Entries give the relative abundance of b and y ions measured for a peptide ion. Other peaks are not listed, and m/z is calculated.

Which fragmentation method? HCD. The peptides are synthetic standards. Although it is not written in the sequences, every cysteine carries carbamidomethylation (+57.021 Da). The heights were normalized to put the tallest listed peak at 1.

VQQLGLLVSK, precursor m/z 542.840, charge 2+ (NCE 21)
<peaks>
147.113 0.020 = y_1
228.134 0.700 = b_2
234.145 0.120 = y_2
333.213 0.060 = y_3
356.193 0.200 = b_3
429.276 0.060 = y_8++
446.297 0.070 = y_4
469.277 0.130 = b_4
493.306 0.200 = y_9++
526.298 0.020 = b_5
559.381 0.030 = y_5
616.403 0.270 = y_6
639.382 0.030 = b_6
729.487 0.280 = y_7
752.466 0.030 = b_7
851.535 0.070 = b_8
857.545 1.000 = y_8
938.567 0.020 = b_9
985.604 0.020 = y_9
</peaks>

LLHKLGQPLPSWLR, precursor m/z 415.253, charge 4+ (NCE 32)
<peaks>
175.119 0.430 = y_1
227.175 0.150 = b_2
237.645 0.020 = y_3++
288.203 0.540 = y_2
329.687 0.100 = y_5++
364.234 0.190 = b_3
395.750 0.290 = b_7++
444.277 0.430 = b_8++
474.282 0.550 = y_3
492.329 0.060 = b_4
500.819 0.190 = b_9++
561.314 0.520 = y_4
605.413 0.030 = b_5
658.367 1.000 = y_5
790.493 0.130 = b_7
887.546 0.030 = b_8
1000.630 0.020 = b_9
</peaks>

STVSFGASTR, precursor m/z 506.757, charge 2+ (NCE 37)
<peaks>
175.119 0.140 = y_1
189.087 0.330 = b_2
276.167 0.030 = y_2
288.155 0.040 = b_3
319.666 0.020 = y_6++
363.199 0.060 = y_3
375.187 0.030 = b_4
434.236 0.100 = y_4
491.257 0.640 = y_5
638.326 0.450 = y_6
725.358 1.000 = y_7
824.426 0.290 = y_8
</peaks>

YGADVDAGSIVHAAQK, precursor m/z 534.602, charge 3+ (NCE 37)
<peaks>
147.113 0.170 = y_1
221.092 1.000 = b_2
275.171 0.080 = y_2
277.656 0.070 = y_5++
292.129 0.170 = b_3
327.190 0.050 = y_6++
346.208 0.210 = y_3
383.732 0.040 = y_7++
407.156 0.200 = b_4
417.246 0.400 = y_4
427.248 0.050 = y_8++
455.759 0.120 = y_9++
491.277 0.150 = y_10++
506.225 0.020 = b_5
548.791 0.140 = y_11++
554.305 0.670 = y_5
598.325 0.040 = y_12++
621.251 0.040 = b_6
653.373 0.460 = y_6
655.839 0.030 = y_13++
691.357 0.010 = y_14++
719.868 0.020 = y_15++
766.457 0.160 = y_7
853.489 0.130 = y_8
910.510 0.370 = y_9
981.548 0.200 = y_10
1096.575 0.260 = y_11
1195.643 0.020 = y_12
1310.670 0.010 = y_13
</peaks>

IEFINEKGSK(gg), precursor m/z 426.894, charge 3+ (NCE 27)
<peaks>
243.134 0.910 = b_2
261.156 0.390 = y_1
331.677 0.030 = y_5++
348.188 0.120 = y_2
388.698 0.040 = y_6++
390.202 0.150 = b_3
405.209 0.100 = y_3
445.241 0.100 = y_7++
509.764 0.020 = b_9++
518.775 0.090 = y_8++
533.304 0.160 = y_4
617.329 0.020 = b_5
662.347 0.410 = y_5
776.390 1.000 = y_6
889.474 0.230 = y_7
</peaks>

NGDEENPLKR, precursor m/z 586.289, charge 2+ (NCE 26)
<peaks>
172.072 0.340 = b_2
175.119 0.460 = y_1
287.099 0.290 = b_3
303.214 0.130 = y_2
378.722 0.020 = y_6++
416.141 0.200 = b_4
416.298 0.040 = y_3
443.243 0.510 = y_7++
500.757 0.410 = y_8++
513.351 0.720 = y_4
529.267 1.000 = y_9++
545.184 0.170 = b_5
627.394 0.640 = y_5
659.227 0.130 = b_6
756.436 0.530 = y_6
869.364 0.050 = b_8
885.479 0.520 = y_7
997.458 0.090 = b_9
1000.506 0.310 = y_8
1057.527 0.110 = y_9
</peaks>

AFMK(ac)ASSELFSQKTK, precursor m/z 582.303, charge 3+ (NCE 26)
<peaks>
147.113 0.020 = y_1
219.113 0.190 = b_2
248.160 0.020 = y_2
350.153 0.020 = b_3
369.711 0.030 = y_6++
376.255 0.020 = y_3
426.253 0.030 = y_7++
504.314 0.020 = y_4
520.259 0.030 = b_4
534.290 0.020 = y_9++
577.806 0.090 = y_10++
591.346 0.090 = y_5
613.325 0.320 = y_11++
698.378 0.500 = y_12++
738.414 0.120 = y_6
763.898 1.000 = y_13++
837.432 0.060 = y_14++
851.499 0.050 = y_7
894.403 0.020 = b_8
980.541 0.020 = y_8
1007.487 0.010 = b_9
1067.573 0.030 = y_9
1154.605 0.060 = y_10
1225.642 0.080 = y_11
</peaks>

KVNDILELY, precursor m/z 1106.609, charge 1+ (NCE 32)
<peaks>
182.081 0.043 = y_1
228.171 0.065 = b_2
295.165 0.054 = y_2
342.214 0.323 = b_3
457.241 1.000 = b_4
537.292 0.021 = y_4
570.325 0.860 = b_5
683.409 0.516 = b_6
812.451 0.796 = b_7
925.535 0.505 = b_8
</peaks>

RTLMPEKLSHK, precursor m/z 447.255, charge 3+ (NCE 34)
<peaks>
147.113 0.220 = y_1
258.156 0.080 = b_2
284.172 0.150 = y_2
306.695 0.030 = y_5++
371.240 0.830 = b_3
419.743 0.110 = y_7++
484.288 0.290 = y_4
485.281 0.100 = b_8++
502.281 1.000 = b_4
528.797 0.030 = b_9++
597.327 0.150 = b_10++
599.333 0.020 = b_5
612.383 0.210 = y_5
728.376 0.290 = b_6
741.425 0.110 = y_6
838.478 0.210 = y_7
856.471 0.070 = b_7
969.555 0.030 = b_8
1056.587 0.030 = b_9
</peaks>

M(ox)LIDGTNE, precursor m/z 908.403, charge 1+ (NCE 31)
<peaks>
261.127 0.730 = b_2
262.103 0.180 = y_2
363.151 0.050 = y_3
374.211 1.000 = b_3
420.173 0.040 = y_4
489.238 0.210 = b_4
535.199 0.070 = y_5
546.259 0.030 = b_5
647.307 0.040 = b_6
648.284 0.100 = y_6
761.368 0.030 = y_7
</peaks>

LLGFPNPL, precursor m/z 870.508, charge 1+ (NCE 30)
<peaks>
227.175 0.150 = b_2
229.155 1.000 = y_2
284.197 0.200 = b_3
343.198 0.090 = y_3
431.265 0.050 = b_4
440.250 0.590 = y_4
528.318 0.030 = b_5
587.319 0.030 = y_5
642.361 0.070 = b_6
739.414 0.020 = b_7
</peaks>

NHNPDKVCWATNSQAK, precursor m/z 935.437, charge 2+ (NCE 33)
<peaks>
147.113 0.030 = y_1
218.150 0.070 = y_2
252.109 1.000 = b_2
346.208 0.030 = y_3
366.152 0.330 = b_3
433.241 0.080 = y_4
547.283 0.060 = y_5
648.331 0.140 = y_6
719.368 0.090 = y_7
752.864 0.040 = y_13++
805.395 0.030 = b_7
809.886 0.060 = y_14++
826.865 0.020 = b_14++
878.415 0.070 = y_15++
905.448 0.090 = y_8
965.426 0.020 = b_8
1065.478 0.140 = y_9
1151.505 0.030 = b_9
1164.547 0.070 = y_10
1222.542 0.030 = b_10
1292.642 0.070 = y_11
1407.669 0.020 = y_12
1504.721 0.320 = y_13
1618.764 0.100 = y_14
</peaks>

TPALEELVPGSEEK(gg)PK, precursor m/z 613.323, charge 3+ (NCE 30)
<peaks>
244.166 0.050 = y_2
270.145 0.020 = b_3
383.229 0.030 = b_4
486.303 0.050 = y_3
493.251 1.000 = y_8++
512.271 0.060 = b_5
542.785 0.020 = y_9++
615.346 0.050 = y_4
641.314 0.250 = b_6
744.389 0.030 = y_5
754.398 0.340 = b_7
831.421 0.070 = y_6
853.467 0.100 = b_8
888.442 0.200 = y_7
985.495 0.500 = y_8
</peaks>